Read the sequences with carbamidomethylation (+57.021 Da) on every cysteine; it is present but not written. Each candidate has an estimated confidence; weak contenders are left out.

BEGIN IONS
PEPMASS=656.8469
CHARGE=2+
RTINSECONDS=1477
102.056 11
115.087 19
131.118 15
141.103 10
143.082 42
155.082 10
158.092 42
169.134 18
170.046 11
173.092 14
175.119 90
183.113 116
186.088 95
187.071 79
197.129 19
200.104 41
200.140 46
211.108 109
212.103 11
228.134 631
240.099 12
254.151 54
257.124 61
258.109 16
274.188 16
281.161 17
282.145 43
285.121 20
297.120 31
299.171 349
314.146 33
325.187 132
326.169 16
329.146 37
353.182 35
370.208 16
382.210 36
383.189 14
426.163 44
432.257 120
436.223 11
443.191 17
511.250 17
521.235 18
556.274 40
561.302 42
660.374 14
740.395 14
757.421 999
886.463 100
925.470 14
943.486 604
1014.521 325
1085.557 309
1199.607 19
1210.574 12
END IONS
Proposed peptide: LNAAGEPVEGTVR
Assignment confidence: confident, 99%
Next best: none in contention
Mods: none
Monoisotopic mass: 1311.6783 Da
Precursor mass error: +0.7 ppm
Share of listed intensity explained: 88%
Cleavages seen: 11 of 12
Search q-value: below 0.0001
Ion assignments:
102.056  imm(E)
115.087  internal-AA-28
143.082  internal-AA
158.092  y1-17
169.134  internal-PV-28
175.119  y1
186.088  internal-NA
187.071  internal-GE
197.129  internal-PV
200.104  internal-AAG
200.140  a2
211.108  b2-17
228.134  b2
240.099  internal-AGE-18
257.124  internal-NAA
258.109  internal-AGE
274.188  y2
281.161  b3-18
282.145  b3-17
299.171  b3
314.146  internal-NAAG
326.169  internal-EPV
329.146  internal-AAGE
353.182  b4-17
370.208  b4
432.257  y4
556.274  b6
561.302  y5
660.374  y6
740.395  y7-17
757.421  y7
886.463  y8
925.470  y9-18
943.486  y9
1014.521  y10
1085.557  y11
1199.607  y12

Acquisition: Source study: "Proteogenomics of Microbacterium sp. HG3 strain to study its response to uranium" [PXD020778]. This one is from Microbacterium sp. Sample details: strain: HG3. Digestion enzyme: trypsin. Instrument of acquisition: Q Exactive HF.